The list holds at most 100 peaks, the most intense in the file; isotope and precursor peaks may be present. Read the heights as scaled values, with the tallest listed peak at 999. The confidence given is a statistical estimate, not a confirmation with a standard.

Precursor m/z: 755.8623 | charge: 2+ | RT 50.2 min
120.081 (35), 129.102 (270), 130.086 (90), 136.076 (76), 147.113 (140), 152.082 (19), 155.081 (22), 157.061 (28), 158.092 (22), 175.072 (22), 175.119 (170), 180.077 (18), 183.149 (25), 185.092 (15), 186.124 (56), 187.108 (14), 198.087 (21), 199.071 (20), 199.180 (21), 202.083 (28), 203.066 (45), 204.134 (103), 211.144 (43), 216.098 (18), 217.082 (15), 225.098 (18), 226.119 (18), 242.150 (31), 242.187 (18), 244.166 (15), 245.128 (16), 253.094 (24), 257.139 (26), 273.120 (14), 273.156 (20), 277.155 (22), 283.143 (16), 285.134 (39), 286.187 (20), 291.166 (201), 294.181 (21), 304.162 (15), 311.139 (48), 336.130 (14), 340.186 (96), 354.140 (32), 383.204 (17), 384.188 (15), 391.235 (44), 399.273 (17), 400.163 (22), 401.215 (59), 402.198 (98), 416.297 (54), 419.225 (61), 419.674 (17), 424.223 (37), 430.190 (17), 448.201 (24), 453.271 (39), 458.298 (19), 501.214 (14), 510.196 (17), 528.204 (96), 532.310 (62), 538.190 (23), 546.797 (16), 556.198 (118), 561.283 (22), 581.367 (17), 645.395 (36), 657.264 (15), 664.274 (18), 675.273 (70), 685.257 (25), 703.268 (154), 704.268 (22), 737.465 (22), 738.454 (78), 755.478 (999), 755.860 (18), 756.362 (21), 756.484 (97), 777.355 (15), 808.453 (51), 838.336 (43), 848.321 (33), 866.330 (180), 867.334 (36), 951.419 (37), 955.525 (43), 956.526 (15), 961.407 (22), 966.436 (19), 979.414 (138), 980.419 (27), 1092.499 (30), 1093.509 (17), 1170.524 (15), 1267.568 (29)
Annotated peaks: y1-H2O 129.102 | y3 291.166 | b7 866.330 | b6 703.268 | y1 147.113 | b8 979.414 | b5 556.198 | y2 204.134 | y4-NH3 402.198 | a5 528.204 | y1-NH3 130.086 | Imm-Y 136.076 | a6 675.273 | y5 532.310 | y4 419.225 | y4-H2O 401.215 | y2-H2O 186.124 | y7 808.453 | internal FY 311.139 | b2 203.066 | y8 955.525 | a7 838.336 | internal HF 285.134 | a8 951.419 | internal FYI 424.223 | y6 645.395 | b7 iso1 867.334 | Imm-F 120.081 | b7-H2O 848.321 | internal TDH 354.140 | internal IQ 242.150 | b9 1092.499 | b8 iso1 980.419 | internal HF-CO 257.139 | b6-H2O 685.257 | internal HFY 448.201 | internal DH 253.094 | b5-H2O 538.190 | a2 175.072 | b6 iso1 704.268 | internal DHF 400.163 | internal YI 277.155 | internal HFYI 561.283 | b8-H2O 961.407 | internal QS-H2O 198.087 | prec++ iso1 756.362 | y3-H2O 273.156 | internal DT-H2O 199.071 | internal QS 216.098 | internal DH-CO 225.098 | prec++ 755.860 | b9 iso1 1093.509 | y9++ 546.797 | internal FY-CO 283.143 | internal DT 217.082 | y8 iso1 956.526 | internal QSG 273.120 | y2-NH3 187.108 | internal TDH-H2O 336.130
Leading candidate: SDTDHFYIIQSGK
Est. probability: 99%
Alternative assignments: none in contention
Modifications: none | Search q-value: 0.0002 | Protein: Cyclic nucleotide-binding protein (TDE_0067, Q73RM1) | Organism: Treponema denticola | Measured neutral mass: 1509.710 Da | Residues whose order the peaks leave open: S1-D2, T3-D4

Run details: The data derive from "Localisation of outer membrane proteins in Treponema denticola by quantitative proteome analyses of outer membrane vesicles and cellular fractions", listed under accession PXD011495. The biological material was derived from Treponema denticola ATCC 35405. Sample conditions: strain: ATCC 35405. Proteolysis was carried out with trypsin. Instrument | Q Exactive.